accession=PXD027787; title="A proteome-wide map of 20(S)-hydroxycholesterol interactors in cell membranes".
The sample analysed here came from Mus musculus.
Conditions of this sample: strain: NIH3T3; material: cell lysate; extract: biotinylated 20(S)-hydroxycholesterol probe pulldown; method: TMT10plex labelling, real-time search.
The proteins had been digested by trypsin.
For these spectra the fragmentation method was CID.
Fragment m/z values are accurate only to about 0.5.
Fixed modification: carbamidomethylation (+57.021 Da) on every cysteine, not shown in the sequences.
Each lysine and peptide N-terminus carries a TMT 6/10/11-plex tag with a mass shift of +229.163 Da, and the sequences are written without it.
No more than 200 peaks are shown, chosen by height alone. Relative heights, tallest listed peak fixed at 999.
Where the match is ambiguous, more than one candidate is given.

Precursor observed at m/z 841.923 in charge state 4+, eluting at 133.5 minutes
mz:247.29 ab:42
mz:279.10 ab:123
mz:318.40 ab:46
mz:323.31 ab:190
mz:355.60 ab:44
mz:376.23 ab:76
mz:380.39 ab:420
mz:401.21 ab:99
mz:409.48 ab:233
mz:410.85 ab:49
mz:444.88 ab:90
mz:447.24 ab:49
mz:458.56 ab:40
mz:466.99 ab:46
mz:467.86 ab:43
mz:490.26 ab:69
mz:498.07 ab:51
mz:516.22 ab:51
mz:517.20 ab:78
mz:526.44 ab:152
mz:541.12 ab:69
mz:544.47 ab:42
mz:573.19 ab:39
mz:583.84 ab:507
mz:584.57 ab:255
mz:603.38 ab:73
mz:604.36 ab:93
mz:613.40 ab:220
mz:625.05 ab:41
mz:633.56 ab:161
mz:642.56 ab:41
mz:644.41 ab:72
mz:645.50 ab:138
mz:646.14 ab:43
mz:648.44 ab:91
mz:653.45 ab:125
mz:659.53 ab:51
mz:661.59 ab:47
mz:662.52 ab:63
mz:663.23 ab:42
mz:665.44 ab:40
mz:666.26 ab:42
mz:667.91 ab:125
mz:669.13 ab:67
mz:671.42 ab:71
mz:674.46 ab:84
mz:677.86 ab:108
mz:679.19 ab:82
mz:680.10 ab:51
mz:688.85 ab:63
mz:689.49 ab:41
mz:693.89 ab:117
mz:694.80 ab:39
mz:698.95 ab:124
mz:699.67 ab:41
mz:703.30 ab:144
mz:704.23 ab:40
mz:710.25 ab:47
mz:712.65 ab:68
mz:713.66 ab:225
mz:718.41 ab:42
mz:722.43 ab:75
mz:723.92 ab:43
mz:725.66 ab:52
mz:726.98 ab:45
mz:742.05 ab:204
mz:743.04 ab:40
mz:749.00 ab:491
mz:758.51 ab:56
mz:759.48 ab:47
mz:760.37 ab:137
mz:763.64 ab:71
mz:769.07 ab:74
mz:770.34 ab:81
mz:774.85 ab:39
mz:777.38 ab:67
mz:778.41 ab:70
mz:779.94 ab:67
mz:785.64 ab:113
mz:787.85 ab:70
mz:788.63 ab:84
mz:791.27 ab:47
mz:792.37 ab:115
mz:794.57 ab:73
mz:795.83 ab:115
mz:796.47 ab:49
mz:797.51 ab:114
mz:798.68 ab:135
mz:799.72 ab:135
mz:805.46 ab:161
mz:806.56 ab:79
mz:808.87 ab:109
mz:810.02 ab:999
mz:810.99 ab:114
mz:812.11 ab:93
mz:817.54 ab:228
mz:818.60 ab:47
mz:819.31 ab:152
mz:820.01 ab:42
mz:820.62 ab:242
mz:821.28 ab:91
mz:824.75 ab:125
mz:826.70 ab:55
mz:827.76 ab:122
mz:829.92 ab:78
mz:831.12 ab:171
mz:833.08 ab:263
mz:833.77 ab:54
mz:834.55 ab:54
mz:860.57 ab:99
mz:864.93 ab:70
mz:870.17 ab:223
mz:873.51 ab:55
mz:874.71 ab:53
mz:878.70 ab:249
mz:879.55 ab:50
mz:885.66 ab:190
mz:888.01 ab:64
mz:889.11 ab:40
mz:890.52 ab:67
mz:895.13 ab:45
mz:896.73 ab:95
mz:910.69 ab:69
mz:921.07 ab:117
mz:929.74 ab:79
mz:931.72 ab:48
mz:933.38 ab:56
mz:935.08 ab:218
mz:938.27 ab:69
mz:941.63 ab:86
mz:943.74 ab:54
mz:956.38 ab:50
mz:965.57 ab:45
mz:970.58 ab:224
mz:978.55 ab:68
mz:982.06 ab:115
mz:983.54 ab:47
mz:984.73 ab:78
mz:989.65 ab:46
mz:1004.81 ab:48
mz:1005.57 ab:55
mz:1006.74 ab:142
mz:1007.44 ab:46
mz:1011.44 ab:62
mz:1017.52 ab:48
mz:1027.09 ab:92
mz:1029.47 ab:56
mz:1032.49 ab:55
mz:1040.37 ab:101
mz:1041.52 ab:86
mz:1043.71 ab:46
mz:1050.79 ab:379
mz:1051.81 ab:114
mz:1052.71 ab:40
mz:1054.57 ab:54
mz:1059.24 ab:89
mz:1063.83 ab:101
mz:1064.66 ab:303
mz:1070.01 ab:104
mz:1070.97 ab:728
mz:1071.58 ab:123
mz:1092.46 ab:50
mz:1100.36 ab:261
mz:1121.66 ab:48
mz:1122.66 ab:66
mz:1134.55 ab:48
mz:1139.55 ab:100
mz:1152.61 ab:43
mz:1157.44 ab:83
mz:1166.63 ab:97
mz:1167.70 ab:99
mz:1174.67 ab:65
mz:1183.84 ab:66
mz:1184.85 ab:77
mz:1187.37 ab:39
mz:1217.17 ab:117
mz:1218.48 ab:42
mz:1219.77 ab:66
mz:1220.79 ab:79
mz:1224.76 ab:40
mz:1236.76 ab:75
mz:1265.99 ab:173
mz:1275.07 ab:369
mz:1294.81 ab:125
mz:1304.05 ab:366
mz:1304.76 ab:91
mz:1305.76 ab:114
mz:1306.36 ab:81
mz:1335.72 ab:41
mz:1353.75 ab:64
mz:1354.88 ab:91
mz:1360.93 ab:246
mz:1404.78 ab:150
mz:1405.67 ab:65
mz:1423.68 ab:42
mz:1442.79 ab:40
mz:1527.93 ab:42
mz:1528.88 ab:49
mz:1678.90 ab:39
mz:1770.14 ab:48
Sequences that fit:
#1 KGDEYDVCAICLEEYEDGDKLR - confident
Chemical formula: C136[13C]12H233N32[15N]3O49S2
Explained intensity: 36%
Backbone bonds with an ion: 18 of 21
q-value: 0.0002
Protein: E3 ubiquitin-protein ligase RNF13 (Rnf13, O54965)
Organism: Mus musculus
Ion assignments:
b3(2+)	380.39
y5(2+)	409.48
b4(2+)	444.88
b5(2+)	526.44
b6(2+)	583.84
b7(2+)	633.56
b2	644.41
y3	645.50
b8(2+)	713.66
y10(2+)	742.05
b9(2+)	749.00
y4	760.37
y11(2+)	798.68
b10(2+)	805.46
y5	817.54
y5+i	818.60
a4	860.57
y12(2+)	878.70
b11(2+)	885.66
y13(2+)	935.08
y14(2+)	970.58
b13(2+)	1006.74
y15(2+)	1050.79
b21(3+)	1064.66
b14(2+)	1070.97
y16(2+)	1100.36
y17(2+)	1157.44
b6	1166.63
b16(2+)	1217.17
y8	1224.76
b17(2+)	1275.07
y19(2+)	1304.05
y9	1353.75
b19(2+) or y20(2+)	1360.93